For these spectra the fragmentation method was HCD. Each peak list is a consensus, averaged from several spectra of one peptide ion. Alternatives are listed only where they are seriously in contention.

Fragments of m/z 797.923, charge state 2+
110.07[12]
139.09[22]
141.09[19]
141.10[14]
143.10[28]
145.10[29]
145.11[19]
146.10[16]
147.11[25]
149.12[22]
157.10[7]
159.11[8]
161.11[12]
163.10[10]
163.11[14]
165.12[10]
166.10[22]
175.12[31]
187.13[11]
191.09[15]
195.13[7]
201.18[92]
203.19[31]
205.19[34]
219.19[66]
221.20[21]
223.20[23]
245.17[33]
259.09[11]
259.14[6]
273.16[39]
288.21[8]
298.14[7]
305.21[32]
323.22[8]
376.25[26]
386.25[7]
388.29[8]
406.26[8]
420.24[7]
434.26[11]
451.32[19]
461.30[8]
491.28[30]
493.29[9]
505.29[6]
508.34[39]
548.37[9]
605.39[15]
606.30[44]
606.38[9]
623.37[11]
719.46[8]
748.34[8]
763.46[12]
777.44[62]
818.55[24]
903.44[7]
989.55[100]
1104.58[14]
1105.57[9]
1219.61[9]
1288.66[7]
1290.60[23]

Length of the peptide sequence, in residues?
Peptide length = 12 residues.

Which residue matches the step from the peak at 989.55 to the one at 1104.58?
A residue mass of 115.03, that of aspartate (D), matches the observed gap of 115.03.

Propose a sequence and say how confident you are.
[+304.2054]-ADDPEAVAFVTR (99%)

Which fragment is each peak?
175.12: y1, 259.14: y2-NH3, 298.14: internal PEA, 305.21: whole tag, 376.25: b1, 491.28: b2, 505.29: y4-NH3, 606.30: b3, 763.46: y7, 903.44: b6, 989.55: y9, 1104.58: y10, 1105.57: y10 13C, 1219.61: y11